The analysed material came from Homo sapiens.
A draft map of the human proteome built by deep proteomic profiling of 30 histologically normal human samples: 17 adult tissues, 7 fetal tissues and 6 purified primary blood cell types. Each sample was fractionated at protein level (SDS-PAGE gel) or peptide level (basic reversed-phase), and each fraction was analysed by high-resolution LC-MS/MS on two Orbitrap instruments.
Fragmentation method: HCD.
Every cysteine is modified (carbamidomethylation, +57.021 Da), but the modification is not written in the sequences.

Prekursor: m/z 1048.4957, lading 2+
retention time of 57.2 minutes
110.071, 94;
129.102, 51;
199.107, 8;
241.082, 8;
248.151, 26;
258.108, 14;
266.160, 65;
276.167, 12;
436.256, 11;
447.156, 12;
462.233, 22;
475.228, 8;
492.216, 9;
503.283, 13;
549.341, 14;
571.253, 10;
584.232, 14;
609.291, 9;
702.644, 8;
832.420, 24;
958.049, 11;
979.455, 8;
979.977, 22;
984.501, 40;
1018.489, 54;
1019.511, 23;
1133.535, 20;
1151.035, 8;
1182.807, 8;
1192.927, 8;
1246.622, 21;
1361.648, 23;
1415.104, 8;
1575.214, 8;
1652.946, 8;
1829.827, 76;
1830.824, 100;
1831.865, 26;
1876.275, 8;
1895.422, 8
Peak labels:
- 276.17: y2 +TR
- 462.23: y4 +GE
- 832.42: y8
- 1018.49: y9 +W
- 1133.54: y10 +D
- 1246.62: y11 +I
- 1361.65: y12 +D
- 1829.83: y16
- 979.46: y17^2 +K
- 266.16: b2 +HK
- 248.15: b2-H2O
- 475.23: b4-NH3
- 584.23: PENQD internal
- 110.07: Imm-H
- 1830.82: y16 M+1
Best hit: HKPENQDIDWGALEGETR at M+1 - 90%
Explained intensity: 62% | Bond coverage: 9 of 17 | Taxon: Homo sapiens | Observed mass: 2094.977 Da (M+1 peak) | Order not fixed by the main ion series: P3-Q6, G11-E14, G15-E16, T17-R18